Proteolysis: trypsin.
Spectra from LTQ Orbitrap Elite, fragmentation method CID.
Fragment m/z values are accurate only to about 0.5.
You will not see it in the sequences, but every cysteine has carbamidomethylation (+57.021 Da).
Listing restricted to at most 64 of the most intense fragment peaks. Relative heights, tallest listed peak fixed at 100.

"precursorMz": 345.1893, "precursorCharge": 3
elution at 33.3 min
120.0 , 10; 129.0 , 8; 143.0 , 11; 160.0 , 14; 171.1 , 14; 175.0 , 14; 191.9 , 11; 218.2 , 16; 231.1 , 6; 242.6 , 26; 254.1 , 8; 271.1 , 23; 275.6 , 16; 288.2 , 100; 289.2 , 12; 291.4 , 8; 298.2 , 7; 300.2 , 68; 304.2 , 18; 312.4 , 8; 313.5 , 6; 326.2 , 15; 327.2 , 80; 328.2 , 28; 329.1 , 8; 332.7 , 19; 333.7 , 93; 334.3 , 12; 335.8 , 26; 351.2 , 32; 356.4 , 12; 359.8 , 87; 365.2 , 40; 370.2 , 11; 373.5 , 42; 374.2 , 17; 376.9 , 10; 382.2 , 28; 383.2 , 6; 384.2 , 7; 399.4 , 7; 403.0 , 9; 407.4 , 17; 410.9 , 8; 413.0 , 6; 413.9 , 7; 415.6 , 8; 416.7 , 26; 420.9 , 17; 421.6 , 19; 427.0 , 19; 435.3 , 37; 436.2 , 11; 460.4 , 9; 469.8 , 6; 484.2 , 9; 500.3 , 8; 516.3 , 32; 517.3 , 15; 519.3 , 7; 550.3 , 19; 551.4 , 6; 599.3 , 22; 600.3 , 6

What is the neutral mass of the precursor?
With 1.00728 as the proton mass, (m/z − 1.00728) × 3 = 1032.546 Da.

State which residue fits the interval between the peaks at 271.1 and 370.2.
The interval measures 99.1 and matches valine (V), residue mass 99.1.

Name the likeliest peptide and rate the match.
- NRVNDFLR, very strong, 99%

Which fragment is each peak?
y2: 288.2
b5^2+: 300.2
b6^2+: 373.5
y3: 435.3
y6^2+: 382.2
b4^2+: 242.6
b2: 271.1
b5: 599.3
y4: 550.3
y5^2+: 332.7
y4^2+: 275.6
y1: 175.0
b3: 370.2
y3 isotope: 436.2
Imm-F: 120.0
y7^2+: 460.4
b4: 484.2
b2-NH3: 254.1
b5 isotope: 600.3
y4 isotope: 551.4

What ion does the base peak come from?
The peak at m/z 288.2 is the ion y2, which here means the last 2 residues (LR), charge 1+.

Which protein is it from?
Histone acetyltransferase p300 (EP300, Q09472), residues 1304 to 1311.

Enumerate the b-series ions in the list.
b2, b3, b4, b5 and b6.